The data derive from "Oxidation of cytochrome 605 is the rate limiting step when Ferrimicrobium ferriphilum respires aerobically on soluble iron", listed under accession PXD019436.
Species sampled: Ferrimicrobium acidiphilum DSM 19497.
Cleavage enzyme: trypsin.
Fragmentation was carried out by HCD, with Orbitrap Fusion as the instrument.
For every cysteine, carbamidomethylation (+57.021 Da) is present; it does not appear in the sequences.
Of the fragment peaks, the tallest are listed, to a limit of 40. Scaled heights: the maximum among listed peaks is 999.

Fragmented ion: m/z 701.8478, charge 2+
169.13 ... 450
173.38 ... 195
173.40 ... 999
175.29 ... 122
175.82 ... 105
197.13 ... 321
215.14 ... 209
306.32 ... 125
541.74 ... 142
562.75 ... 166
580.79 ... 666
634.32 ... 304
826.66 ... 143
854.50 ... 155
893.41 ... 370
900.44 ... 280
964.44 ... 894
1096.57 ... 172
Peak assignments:
- y6, 634.32
- y9, 893.41
- y10, 964.44
- y12++, 580.79
- y10-CH4SO, 900.44
- a2, 215.14
- internal PV-CO, 169.13
- internal PV, 197.13
Interpretation: EIPVASGDPM(+15.99)AATK [probable]
Modifications: oxidation on M10
Formula: C59H99N15O22S
Error: +0.0 ppm
Bonds covered: 4 of 13
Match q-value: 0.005
Protein match: Ycf48-like protein (hcf1364, A0A0D8FQT2)
Position in protein: 387-400
Protein's organism: Ferrimicrobium acidiphilum
Termini: one end was not made by the enzyme